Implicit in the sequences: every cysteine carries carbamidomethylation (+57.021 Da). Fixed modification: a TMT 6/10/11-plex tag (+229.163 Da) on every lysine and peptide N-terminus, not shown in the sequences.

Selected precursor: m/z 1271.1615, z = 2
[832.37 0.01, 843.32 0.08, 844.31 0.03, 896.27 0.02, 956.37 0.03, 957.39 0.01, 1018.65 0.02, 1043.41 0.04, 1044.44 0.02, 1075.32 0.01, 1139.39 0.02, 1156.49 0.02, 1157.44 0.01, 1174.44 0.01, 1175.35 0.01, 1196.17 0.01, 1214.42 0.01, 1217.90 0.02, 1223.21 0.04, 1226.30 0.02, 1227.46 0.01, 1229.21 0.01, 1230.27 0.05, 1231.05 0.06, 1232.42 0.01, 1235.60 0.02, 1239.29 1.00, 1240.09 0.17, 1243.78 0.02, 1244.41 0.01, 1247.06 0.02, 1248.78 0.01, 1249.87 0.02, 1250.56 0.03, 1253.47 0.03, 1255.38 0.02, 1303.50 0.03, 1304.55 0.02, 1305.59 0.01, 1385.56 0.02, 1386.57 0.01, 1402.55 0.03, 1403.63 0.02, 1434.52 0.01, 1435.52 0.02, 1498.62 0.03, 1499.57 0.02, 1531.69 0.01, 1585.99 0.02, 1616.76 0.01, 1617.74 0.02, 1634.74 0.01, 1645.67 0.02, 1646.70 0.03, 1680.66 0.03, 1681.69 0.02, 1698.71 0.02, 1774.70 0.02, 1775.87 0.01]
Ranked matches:
1. GM(+15.99)YGIENEVFLSLPCILNAR (very likely)
Elemental formula: C110[13C]4H182N27[15N]O33S2
Monoisotopic mass: 2540.2970 Da
Mass error: +4.5 ppm
Matched intensity: 18%
Backbone bonds with an ion: 6 of 19
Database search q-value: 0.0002
Protein: L-lactate dehydrogenase B chain (LDHB, P07195)
Position in protein: 280-299
Precursor neutral mass: 2540.308 Da
Order not fixed by the main ion series: G1-E8, P14-R20
Peak labels: 843.32 y7, 844.31 y7 iso1, 956.37 y8, 957.39 y8 iso1, 1043.41 y9, 1044.44 y9 iso1, 1156.49 y10, 1157.44 y10 iso1, 1303.50 y11, 1304.55 y11 iso1, 1402.55 y12, 1403.63 y12 iso1, 1498.62 b11, 1499.57 b11 iso1, 1680.66 b13-H2O, 1698.71 b13

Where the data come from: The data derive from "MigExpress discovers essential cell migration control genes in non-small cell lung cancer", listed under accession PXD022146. Species sampled: Homo sapiens. Conditions of this sample: material: cultured cells (cell lysate); medium: RPMI with 10% FBS. Proteins were digested with trypsin. Tandem mass spectra were obtained on Orbitrap Fusion Lumos by means of CID fragmentation. Fragment tolerance: 0.5 m/z.